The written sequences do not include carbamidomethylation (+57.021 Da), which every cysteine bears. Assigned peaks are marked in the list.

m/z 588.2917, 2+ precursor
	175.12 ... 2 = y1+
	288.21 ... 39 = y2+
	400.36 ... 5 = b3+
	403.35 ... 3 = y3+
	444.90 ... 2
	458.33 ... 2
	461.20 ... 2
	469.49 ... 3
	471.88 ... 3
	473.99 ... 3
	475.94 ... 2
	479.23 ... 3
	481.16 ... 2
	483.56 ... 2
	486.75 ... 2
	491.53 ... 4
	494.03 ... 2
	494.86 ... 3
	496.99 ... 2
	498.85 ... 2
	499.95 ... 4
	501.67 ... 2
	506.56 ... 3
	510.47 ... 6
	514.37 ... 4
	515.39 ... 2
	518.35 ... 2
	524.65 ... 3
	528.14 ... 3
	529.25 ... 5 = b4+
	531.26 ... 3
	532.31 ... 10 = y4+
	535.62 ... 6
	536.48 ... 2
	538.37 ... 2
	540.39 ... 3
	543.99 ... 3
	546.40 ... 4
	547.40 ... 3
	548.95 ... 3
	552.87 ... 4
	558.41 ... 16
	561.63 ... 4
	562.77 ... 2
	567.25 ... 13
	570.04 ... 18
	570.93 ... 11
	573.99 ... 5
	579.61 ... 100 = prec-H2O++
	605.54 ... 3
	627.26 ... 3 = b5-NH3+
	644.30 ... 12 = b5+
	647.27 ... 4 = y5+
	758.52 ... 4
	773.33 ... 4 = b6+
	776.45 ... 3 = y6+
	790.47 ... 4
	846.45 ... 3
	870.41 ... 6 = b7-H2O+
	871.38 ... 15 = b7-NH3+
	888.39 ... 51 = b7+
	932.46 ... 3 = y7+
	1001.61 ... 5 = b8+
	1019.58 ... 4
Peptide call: SRREDEDLR
P(correct): 0.99
Precursor mass error: -0.2 ppm | Bonds covered: 7 of 8 | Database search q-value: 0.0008 | Observed mass: 1174.569 Da

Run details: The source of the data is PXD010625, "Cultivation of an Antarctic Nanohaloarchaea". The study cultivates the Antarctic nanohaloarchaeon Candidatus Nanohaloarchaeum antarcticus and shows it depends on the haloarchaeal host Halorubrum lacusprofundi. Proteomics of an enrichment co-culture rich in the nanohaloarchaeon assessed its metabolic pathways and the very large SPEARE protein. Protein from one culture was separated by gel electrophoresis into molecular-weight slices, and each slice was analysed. Recorded for this sample: run type: fraction series; organism: Candidatus Nanohaloarchaeum antarcticus with Halorubrum lacusprofundi (enrichment co-culture); material: cells (whole cell protein extract); extract: SDS-PAGE gel slice, in-gel trypsin digest; fraction: gel slice below 52 kDa. Protease used: trypsin. Data acquired on Orbitrap Fusion Lumos. Fragment masses are of low resolution, good to about 0.5 m/z.